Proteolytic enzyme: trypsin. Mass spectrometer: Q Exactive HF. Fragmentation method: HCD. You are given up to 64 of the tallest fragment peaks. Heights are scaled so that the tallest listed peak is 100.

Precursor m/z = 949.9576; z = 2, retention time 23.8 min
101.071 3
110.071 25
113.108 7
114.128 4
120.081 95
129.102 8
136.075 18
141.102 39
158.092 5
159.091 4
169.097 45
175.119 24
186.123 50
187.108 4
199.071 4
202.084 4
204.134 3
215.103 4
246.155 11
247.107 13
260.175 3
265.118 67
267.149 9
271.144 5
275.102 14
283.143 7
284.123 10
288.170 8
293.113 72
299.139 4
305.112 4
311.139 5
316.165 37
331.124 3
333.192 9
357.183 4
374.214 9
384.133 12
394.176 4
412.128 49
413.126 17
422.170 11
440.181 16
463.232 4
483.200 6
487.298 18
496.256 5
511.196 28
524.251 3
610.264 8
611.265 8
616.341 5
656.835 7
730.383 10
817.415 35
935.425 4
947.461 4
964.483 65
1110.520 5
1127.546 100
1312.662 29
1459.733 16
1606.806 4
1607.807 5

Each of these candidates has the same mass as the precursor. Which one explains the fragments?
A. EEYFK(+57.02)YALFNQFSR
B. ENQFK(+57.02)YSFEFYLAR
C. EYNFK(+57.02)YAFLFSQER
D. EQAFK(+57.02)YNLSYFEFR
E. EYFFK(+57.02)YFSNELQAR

Option E, EYFFK(+57.02)YFSNELQAR. Matched ions (b and y): 1 for A, 2 for B, 3 for C, 1 for D and 16 for E.

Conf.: 0.90
Assigned peaks: y1 (175.119), y2 (246.155), y3 (374.214), y4 (487.298), y5 (616.341), y6 (730.383), y7 (817.415), y8 (964.483), y9 (1127.546), y10 (1312.662), y10++ (656.835), y11 (1459.733), y12 (1606.806), b2 (293.113), b3 (440.181), b6 (935.425), y1-NH3 (158.092), y3-NH3 (357.183), y8-NH3 (947.461), y9-NH3 (1110.520), b2-H2O (275.102), b3-H2O (422.170), a2 (265.118), SN internal (202.084), YF-CO internal (283.143), YF internal (311.139), SNE internal (331.124), FK(+57.02) internal (333.192), FK(+57.02)Y internal (496.256), imm Q (101.071), imm F (120.081), imm Y (136.075), y12 isotope (1607.807)